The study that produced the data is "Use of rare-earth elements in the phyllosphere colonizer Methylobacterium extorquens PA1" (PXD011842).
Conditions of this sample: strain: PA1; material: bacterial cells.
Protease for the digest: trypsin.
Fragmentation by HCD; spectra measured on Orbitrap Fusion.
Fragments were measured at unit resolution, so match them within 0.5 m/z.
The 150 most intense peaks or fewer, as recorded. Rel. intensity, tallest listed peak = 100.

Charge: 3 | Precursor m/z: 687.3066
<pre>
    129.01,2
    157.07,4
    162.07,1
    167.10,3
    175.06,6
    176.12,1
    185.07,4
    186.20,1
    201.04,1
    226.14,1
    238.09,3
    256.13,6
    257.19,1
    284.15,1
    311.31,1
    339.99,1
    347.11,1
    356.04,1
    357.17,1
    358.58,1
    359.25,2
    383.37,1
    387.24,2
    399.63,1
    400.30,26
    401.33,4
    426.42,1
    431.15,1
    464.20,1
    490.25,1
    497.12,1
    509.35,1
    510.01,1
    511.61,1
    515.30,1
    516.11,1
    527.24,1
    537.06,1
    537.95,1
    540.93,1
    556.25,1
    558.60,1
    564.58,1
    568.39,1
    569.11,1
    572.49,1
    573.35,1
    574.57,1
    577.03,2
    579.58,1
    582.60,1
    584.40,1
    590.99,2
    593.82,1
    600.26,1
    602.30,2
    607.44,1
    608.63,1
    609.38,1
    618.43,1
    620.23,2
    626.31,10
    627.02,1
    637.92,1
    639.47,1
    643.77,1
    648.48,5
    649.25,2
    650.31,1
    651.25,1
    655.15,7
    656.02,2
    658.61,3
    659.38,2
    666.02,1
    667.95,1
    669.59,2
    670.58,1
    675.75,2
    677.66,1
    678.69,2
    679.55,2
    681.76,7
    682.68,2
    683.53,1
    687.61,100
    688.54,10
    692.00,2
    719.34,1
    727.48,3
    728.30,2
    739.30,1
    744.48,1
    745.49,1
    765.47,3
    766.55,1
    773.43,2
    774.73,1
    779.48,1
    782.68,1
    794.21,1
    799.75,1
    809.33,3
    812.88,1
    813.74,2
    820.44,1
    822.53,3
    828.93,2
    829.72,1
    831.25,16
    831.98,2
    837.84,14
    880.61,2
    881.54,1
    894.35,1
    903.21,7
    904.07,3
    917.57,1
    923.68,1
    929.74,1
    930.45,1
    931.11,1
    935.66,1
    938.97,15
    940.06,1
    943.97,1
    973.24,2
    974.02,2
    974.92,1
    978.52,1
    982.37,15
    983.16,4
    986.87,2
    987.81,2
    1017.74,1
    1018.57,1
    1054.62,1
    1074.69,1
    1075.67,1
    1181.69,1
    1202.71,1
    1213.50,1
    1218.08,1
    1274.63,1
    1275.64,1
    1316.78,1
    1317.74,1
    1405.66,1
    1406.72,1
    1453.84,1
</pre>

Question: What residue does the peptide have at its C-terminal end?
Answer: Arginine (R).

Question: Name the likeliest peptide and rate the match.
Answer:
- PSAMGYHNQGHDSYDPKR | 0.99

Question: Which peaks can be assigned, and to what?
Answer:
y3	400.30
b15++	831.25
y17++	982.37
y14++	837.84
y16+++	626.31
y15++	903.21
y17+++	655.15
y1	175.06
b3	256.13
b12++	648.48
y3 isotope	401.33
b2	185.07
y6	765.47
y12++	727.48
b3-H2O	238.09
y11++	658.61
y13++	809.33
b2-H2O	167.10
b4	387.24
y7	880.61
y7 isotope	881.54
y4	515.30
y6 isotope	766.55

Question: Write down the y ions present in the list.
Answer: y1, y3, y4, y6, y7, y11, y12, y13, y14, y15, y16 and y17.

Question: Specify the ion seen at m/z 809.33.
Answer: That's y13++ at m/z 809.33, in other words the last 13 residues (YHNQGHDSYDPKR), charge 2+.

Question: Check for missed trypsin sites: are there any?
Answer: It contains 1, located after K17.